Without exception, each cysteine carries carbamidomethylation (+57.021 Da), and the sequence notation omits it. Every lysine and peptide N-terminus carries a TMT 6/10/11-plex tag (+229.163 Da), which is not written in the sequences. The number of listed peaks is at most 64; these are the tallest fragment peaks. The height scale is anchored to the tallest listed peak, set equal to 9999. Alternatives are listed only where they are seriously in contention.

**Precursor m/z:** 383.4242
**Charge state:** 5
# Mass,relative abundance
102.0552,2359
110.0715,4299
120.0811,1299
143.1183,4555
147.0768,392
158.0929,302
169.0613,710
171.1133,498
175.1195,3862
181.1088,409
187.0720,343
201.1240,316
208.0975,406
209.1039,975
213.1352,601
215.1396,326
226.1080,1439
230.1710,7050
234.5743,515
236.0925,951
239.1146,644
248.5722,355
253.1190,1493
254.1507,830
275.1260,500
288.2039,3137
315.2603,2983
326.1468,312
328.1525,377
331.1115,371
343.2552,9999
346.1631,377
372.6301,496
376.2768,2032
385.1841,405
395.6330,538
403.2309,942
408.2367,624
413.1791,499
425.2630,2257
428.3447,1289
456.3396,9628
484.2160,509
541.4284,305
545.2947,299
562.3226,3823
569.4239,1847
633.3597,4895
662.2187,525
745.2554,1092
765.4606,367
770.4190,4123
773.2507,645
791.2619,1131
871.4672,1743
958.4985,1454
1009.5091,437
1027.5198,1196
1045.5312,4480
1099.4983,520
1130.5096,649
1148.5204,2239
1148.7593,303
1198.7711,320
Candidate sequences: {"LLLEGISSTHAHHLR": "almost certain"}
Mods: only the fixed ones | Calculated monoisotopic mass: 1912.0846 Da | Intensity explained: 79% | Cleavages seen: 12 of 14 | Source protein: Endophilin-B1 (SH3GLB1, Q9Y371) | Protein positions: 211-225 | Organism: Homo sapiens | Observed mass: 1912.085 Da | Order taken from the database: E4-I6
Assigned peaks: 102.0552 E immonium | 110.0715 H immonium | 143.1183 int GI-CO | 158.0929 y1-NH3 | 169.0613 int EG-H2O | 171.1133 int GI | 175.1195 y1 | 181.1088 int HA-CO | 187.0720 int EG | 201.1240 int IS | 209.1039 int HA | 213.1352 y3^2+ | 230.1710 cleaved tag | 239.1146 int TH | 275.1260 int HH | 288.2039 y2 | 315.2603 a1 | 326.1468 int STH | 343.2552 b1 | 346.1631 int HAH | 408.2367 y3-NH3 | 413.1791 int SSTH | 425.2630 y3 | 428.3447 a2 | 456.3396 b2 | 541.4284 a3 | 545.2947 y4-NH3 | 562.3226 y4 | 569.4239 b3 | 633.3597 y5 | 770.4190 y6 | 871.4672 y7 | 958.4985 y8 | 1027.5198 y9-H2O | 1045.5312 y9

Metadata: Source organism: Homo sapiens. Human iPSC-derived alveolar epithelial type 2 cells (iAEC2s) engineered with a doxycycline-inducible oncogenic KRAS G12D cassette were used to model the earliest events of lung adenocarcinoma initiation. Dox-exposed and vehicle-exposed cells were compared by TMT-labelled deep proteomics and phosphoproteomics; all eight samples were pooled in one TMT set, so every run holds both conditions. Sample details: strain: iPSC line with NKX2-1 GFP and SFTPC tdTomato reporters; material: iPSC-derived alveolar epithelial type 2 cells; genotype: doxycycline-inducible KRAS G12D in AAVS1; extract: whole proteome; tmt mix: doxycycline vs vehicle. Proteins were digested with trypsin. Acquisition instrument: Q Exactive HF-X. Where isotope peaks gave a fragment's charge, it was converted to its singly charged m/z.